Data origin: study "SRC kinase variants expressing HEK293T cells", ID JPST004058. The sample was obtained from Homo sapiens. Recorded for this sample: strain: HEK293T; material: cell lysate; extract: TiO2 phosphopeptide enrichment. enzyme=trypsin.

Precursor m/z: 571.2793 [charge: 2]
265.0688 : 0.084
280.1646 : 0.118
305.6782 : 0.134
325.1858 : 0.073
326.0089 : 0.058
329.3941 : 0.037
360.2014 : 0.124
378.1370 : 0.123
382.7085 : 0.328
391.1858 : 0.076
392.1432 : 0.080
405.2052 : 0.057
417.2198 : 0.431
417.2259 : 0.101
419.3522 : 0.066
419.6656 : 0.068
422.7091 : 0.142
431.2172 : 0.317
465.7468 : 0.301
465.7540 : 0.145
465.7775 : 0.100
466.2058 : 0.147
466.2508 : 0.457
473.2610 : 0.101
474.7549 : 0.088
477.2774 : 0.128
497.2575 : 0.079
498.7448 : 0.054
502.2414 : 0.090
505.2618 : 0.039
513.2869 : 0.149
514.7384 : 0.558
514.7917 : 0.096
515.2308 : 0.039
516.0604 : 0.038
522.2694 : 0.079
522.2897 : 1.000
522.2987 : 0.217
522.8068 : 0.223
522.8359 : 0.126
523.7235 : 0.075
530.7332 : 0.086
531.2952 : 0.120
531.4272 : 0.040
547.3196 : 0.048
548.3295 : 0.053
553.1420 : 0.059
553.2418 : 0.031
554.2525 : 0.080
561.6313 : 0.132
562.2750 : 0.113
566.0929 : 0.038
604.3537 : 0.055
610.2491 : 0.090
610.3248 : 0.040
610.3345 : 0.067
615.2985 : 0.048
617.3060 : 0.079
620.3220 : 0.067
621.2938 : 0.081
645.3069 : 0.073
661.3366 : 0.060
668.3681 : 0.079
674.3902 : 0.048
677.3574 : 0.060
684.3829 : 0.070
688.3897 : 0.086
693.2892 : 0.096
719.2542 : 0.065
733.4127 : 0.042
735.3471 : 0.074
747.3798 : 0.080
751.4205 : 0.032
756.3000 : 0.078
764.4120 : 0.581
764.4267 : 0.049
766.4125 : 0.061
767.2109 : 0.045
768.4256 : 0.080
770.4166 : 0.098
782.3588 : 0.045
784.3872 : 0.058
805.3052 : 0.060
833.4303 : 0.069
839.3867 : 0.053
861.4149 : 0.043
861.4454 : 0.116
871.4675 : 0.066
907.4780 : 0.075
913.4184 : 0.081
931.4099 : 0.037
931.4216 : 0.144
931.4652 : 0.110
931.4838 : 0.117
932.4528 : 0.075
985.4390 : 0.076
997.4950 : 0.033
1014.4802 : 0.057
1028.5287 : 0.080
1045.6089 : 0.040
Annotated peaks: b3-H3PO4 280.1646, y5²⁺ 305.6782, y3 360.2014, b3 378.1370, y7²⁺ 382.7085, y8-H3PO4²⁺ 417.2198, y9-H3PO4²⁺ 465.7468, y8²⁺ 466.2058, y4 497.2575, y9²⁺ 514.7384, precursor-H3PO4²⁺ 522.2897, b6-H3PO4 547.3196, precursor-H2O²⁺ 562.2750, y5 610.3345, a6 617.3060, b6 645.3069, b7-H3PO4 684.3829, y7-NH3 747.3798, y7 764.4120, b7 782.3588, y8-H3PO4 833.4303, b8 839.3867, y8-H2O 913.4184, y8 931.4099
Putative peptide: LPS(+79.97)PGLHGQR [confident, 99%]
Modified residues: phosphorylation on S3
Mass error: -0.1 ppm
Share of listed intensity explained: 42%
Bond coverage: 7 of 9
Protein: Zinc finger protein GLI2 (GLI2, P10070)
Location: 1099-1108
Precursor neutral mass: 1140.544 Da
Residues whose order the peaks leave open: P4-G5, Q9-R10